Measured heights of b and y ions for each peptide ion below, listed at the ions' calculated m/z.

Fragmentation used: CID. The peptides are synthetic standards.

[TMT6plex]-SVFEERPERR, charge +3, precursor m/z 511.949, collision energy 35
175.119 : 26 y1
230.635 : 5 y3(2+)
279.161 : 3 y4(2+)
317.202 : 2 b1
331.220 : 6 y2
357.212 : 12 y5(2+)
416.271 : 8 b2
421.733 : 90 y6(2+)
460.263 : 25 y3
486.254 : 13 y7(2+)
489.266 : 37 b6(2+)
537.793 : 3 b7(2+)
557.315 : 9 y4
559.789 : 4 y8(2+)
563.339 : 5 b3
602.314 : 16 b8(2+)
609.323 : 2 y9(2+)
680.365 : 100 b9(2+)
692.382 : 67 b4
821.424 : 8 b5
1203.621 : 2 b8

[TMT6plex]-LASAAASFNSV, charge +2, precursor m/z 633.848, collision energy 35
205.118 : 6 y2
319.161 : 13 y3
343.254 : 10 b1
414.291 : 10 b2
466.230 : 39 y4
501.323 : 6 b3
553.262 : 61 y5
572.361 : 19 b4
643.398 : 29 b5
695.336 : 13 y7
714.435 : 100 b6
801.467 : 58 b7
853.405 : 6 y9
924.442 : 10 y10
948.535 : 42 b8
1062.578 : 19 b9

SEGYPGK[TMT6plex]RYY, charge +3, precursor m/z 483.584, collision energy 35
182.081 : 2 y1
217.082 : 13 b2
274.103 : 4 b3
429.755 : 2 y4(2+)
437.167 : 11 b4
458.266 : 4 y5(2+)
506.793 : 100 y6(2+)
588.324 : 5 y7(2+)
616.835 : 78 y8(2+)
634.335 : 3 b9(2+)
681.356 : 2 y9(2+)

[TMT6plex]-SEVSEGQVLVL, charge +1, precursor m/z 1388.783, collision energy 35
446.245 : 2 b2
545.313 : 4 b3
632.345 : 3 b4
761.388 : 12 b5
818.409 : 4 b6
946.468 : 33 b7
1045.536 : 50 b8
1158.620 : 65 b9
1257.689 : 100 b10

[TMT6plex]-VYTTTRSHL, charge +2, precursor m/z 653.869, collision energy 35
269.161 : 3 y2
307.174 : 1 y5(2+)
329.239 : 20 b1
356.193 : 4 y3
408.222 : 6 y7(2+)
476.277 : 17 b6(2+)
489.754 : 9 y8(2+)
492.302 : 17 b2
512.294 : 3 y4
519.793 : 13 b7(2+)
588.322 : 100 b8(2+)
593.350 : 8 b3
613.342 : 6 y5
694.397 : 4 b4
714.389 : 7 y6
795.445 : 2 b5
815.437 : 13 y7
951.546 : 4 b6
978.500 : 49 y8
1038.578 : 4 b7

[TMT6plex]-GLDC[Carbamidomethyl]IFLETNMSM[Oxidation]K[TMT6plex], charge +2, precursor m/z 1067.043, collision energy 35
376.276 : 12 y1
515.303 : 100 b3
675.333 : 25 b4
788.417 : 38 b5
935.486 : 50 b6
956.474 : 38 y6
1048.570 : 38 b7
1085.517 : 12 y7
1177.612 : 50 b8
1198.601 : 12 y8
1278.660 : 12 b9
1345.669 : 25 y9
1392.703 : 12 b10
1523.744 : 12 b11
1618.784 : 38 y11